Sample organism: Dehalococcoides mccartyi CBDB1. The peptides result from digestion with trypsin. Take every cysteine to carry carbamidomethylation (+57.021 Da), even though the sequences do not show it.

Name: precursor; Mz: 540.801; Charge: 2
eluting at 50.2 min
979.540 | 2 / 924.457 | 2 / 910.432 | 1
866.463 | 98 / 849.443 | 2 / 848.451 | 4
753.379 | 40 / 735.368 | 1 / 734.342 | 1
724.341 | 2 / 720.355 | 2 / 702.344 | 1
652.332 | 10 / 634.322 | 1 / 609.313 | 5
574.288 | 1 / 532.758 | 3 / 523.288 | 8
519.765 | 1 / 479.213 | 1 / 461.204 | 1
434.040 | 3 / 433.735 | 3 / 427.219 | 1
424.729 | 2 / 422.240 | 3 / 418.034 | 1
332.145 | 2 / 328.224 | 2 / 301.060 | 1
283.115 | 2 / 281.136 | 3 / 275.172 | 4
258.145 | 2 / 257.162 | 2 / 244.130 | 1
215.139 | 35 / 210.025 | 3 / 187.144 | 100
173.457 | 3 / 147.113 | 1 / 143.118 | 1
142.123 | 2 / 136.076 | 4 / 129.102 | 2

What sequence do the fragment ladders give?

The 2+ precursor at m/z 540.801 corresponds to a neutral mass of 1079.587 Da.

Series: y; read from: C-terminus; start: water plus a proton (19.018):
y1 147.113: +128.095 = K
y2 275.172: +128.059 = Q
y3 422.240: +147.068 = F
y4 523.288: +101.048 = T
y5 652.332: +129.044 = E
y6 753.379: +101.047 = T
y7 866.463: +113.084 = L/I
y8 979.540: +113.077 = L/I
From the last y ion to the whole peptide (MH+): 101.05 = T

Start at 1.007 (a proton) and follow the b series from the N-terminus:
b2 215.139: +214.132 = possibly L/I + T (order not shown)
b3 328.224: +113.085 = L/I

The match is the peptide TIITETFQK. Its calculated mass is 1079.586 Da. The masses do not tell L from I, so that choice is not read from the ladders.

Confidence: confident
Labelled peaks:
129.10  y1-H2O
147.11  y1
187.14  a2
215.14  b2
257.16  y2-H2O
258.15  y2-NH3
275.17  y2
328.22  b3
332.15  internal-TET
422.24  y3
424.73  y7-H2O(2+)
433.74  y7(2+)
479.21  internal-TETF
523.29  y4
634.32  y5-H2O
652.33  y5
735.37  y6-H2O
753.38  y6
848.45  y7-H2O
849.44  y7-NH3
866.46  y7
979.54  y8